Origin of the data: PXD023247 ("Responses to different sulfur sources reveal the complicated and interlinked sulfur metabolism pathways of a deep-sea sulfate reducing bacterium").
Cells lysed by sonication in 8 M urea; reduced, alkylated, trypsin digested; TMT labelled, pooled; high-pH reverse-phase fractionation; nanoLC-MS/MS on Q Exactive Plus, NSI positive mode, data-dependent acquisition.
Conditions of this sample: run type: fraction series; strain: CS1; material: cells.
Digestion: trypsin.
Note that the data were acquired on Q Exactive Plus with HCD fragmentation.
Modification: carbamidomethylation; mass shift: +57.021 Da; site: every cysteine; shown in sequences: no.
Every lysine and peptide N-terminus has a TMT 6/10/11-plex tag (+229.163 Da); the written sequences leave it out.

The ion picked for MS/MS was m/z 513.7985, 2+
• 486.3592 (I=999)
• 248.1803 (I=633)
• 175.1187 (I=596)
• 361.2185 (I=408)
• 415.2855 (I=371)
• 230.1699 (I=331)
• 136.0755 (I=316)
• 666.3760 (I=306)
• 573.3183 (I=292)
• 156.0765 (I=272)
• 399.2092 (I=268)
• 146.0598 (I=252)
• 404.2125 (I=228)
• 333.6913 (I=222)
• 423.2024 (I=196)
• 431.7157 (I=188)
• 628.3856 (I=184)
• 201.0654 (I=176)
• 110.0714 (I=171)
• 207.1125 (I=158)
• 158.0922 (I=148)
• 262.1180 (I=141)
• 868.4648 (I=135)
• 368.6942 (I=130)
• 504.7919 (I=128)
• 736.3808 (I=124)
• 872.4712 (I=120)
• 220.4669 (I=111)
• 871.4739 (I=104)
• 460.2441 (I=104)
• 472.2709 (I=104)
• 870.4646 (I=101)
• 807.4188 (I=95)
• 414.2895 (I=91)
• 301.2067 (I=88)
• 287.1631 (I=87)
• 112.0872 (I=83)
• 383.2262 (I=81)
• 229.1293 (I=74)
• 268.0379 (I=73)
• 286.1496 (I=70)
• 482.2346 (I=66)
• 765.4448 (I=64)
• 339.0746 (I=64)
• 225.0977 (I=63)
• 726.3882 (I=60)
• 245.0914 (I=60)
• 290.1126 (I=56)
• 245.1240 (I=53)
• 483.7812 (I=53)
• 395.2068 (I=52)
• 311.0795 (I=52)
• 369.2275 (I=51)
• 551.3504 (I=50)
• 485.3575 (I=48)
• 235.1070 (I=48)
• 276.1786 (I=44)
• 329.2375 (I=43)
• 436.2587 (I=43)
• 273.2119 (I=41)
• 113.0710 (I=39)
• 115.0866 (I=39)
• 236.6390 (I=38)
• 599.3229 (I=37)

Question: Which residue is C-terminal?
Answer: R (arginine).

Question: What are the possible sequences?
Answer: ALHDVSR (confident)

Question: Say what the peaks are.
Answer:
ion	m/z
Imm-H	110.0714
Imm-R-NH3	112.0872
y1-NH3+	158.0922
y1+	175.1187
tag ion	230.1699
y2-NH3+	245.1240
a1+	273.2119
b1+	301.2067
b4++	333.6913
y3+	361.2185
b5++	383.2262
b2+	414.2895
p-H2O++	504.7919
b3+	551.3504
b4+	666.3760
y6+	726.3882
b5+	765.4448

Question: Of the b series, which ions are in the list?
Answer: b1, b2, b3, b4 and b5.

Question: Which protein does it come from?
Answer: FAD-binding oxidoreductase (E8L03_19270, A0ABX6NJS6), residues 522 to 528 (not unique: other genes encoding it, 1).

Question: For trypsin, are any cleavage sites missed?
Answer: Count: 0.